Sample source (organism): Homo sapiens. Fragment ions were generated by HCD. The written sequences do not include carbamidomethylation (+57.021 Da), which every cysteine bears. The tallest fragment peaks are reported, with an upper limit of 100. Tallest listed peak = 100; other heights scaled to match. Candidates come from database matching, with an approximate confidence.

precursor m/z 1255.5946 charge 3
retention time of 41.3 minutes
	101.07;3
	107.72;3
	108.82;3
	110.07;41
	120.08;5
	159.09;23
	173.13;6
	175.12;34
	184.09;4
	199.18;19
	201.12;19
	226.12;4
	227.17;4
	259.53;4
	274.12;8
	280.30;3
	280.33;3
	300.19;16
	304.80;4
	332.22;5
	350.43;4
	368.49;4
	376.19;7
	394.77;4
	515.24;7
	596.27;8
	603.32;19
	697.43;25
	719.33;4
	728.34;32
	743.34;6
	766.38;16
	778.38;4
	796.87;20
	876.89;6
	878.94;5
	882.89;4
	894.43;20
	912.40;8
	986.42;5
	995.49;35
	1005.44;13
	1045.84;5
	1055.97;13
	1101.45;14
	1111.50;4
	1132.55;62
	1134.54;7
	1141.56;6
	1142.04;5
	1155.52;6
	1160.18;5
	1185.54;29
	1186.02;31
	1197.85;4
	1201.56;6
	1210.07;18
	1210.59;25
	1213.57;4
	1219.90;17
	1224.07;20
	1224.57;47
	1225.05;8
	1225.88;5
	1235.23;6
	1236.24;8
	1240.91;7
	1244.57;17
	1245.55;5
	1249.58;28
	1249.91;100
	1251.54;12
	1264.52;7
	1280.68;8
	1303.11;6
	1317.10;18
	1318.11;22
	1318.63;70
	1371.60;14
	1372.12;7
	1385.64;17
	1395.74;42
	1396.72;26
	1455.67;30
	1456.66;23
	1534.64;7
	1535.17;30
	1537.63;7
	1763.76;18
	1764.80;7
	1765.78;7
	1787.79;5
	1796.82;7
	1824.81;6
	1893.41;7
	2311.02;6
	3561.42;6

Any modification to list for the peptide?
No, none to report.

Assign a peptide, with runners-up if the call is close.
SLVLQRPQTWADCVTWACHHWHTQYSNNIR
Assignment confidence: 99%
Runners-up: -

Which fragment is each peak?
1249.91: precursor-NH3(3+), 1318.63: y10, 1132.55: y9, 1224.57: b20(2+) M+1, 1395.74: b12, 110.07: imm. H, 995.49: y8, 175.12: y1, 728.34: y11(2+), 1455.67: y11, 1185.54: y18(2+), 1249.58: precursor-H2O(3+), 697.43: b6, 159.09: imm. W, 894.43: y7, 1224.07: b20(2+), 796.87: y12(2+), 603.32: y5, 201.12: b2, 1317.10: b21(2+), 1385.64: b22(2+), 766.38: y6, 300.19: b3, 1371.60: y21(2+), 1005.44: y15(2+), 1055.97: y16(2+), 1280.68: b11, 912.40: y14(2+), 1534.64: y24(2+), 876.89: y13(2+), 173.13: a2, 1155.52: b19(2+), 719.33: y11-H2O(2+), 778.38: b13(2+), 226.12: internal PQ, 101.07: imm. Q

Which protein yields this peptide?
Ubiquitin-like modifier-activating enzyme 1 (UBA1, P22314), residues 694 to 723.

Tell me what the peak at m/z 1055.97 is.
The annotation at m/z 1055.97 is y16(2+), which stands for the last 16 residues (TWACHHWHTQYSNNIR), charge 2+.